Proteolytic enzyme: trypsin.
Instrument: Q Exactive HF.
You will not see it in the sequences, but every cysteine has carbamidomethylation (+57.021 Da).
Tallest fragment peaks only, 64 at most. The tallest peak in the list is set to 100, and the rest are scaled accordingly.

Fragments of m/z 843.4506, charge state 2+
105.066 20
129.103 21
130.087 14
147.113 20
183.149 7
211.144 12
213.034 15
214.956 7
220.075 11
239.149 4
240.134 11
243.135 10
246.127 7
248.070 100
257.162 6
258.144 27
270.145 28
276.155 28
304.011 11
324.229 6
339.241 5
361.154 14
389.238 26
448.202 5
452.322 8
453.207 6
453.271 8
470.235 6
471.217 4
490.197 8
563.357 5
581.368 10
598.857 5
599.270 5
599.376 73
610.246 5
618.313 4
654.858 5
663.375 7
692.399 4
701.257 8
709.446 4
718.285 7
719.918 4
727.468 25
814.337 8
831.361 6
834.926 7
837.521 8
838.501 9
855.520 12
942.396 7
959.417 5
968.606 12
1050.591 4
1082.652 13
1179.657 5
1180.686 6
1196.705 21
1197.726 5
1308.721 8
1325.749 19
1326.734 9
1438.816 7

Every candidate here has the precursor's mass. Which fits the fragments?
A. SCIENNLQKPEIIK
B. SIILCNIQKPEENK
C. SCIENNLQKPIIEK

It's C: SCIENNLQKPIIEK. The matched b and y ions number 18 for A, 1 for B and 20 for C.

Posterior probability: 0.99
Peak assignments: y1-H2O at 129.10 | y1-NH3 at 130.09 | y1 at 147.11 | internal PI-CO at 183.15 | internal PI at 211.14 | a2 at 220.08 | internal IE at 243.14 | b2 at 248.07 | internal QK at 257.16 | y2-H2O at 258.14 | y2 at 276.16 | internal PII at 324.23 | internal KPI at 339.24 | b3 at 361.15 | y3 at 389.24 | internal KPII at 452.32 | internal PIIE at 453.27 | internal NNLQ at 470.24 | internal IENN at 471.22 | b4 at 490.20 | y5-H2O at 581.37 | y10^2+ at 598.86 | y5 at 599.38 | y11-NH3^2+ at 654.86 | y11^2+ at 663.38 | b6-NH3 at 701.26 | b6 at 718.29 | y12^2+ at 719.92 | y6 at 727.47 | b7-NH3 at 814.34 | b7 at 831.36 | parent-NH3^2+ at 834.93 | y7-H2O at 837.52 | y7-NH3 at 838.50 | y7 at 855.52 | b8-NH3 at 942.40 | b8 at 959.42 | y8 at 968.61 | y9 at 1082.65 | y10-NH3 at 1179.66 | y10 at 1196.71 | y11-NH3 at 1308.72 | y11 at 1325.75 | y12 at 1438.82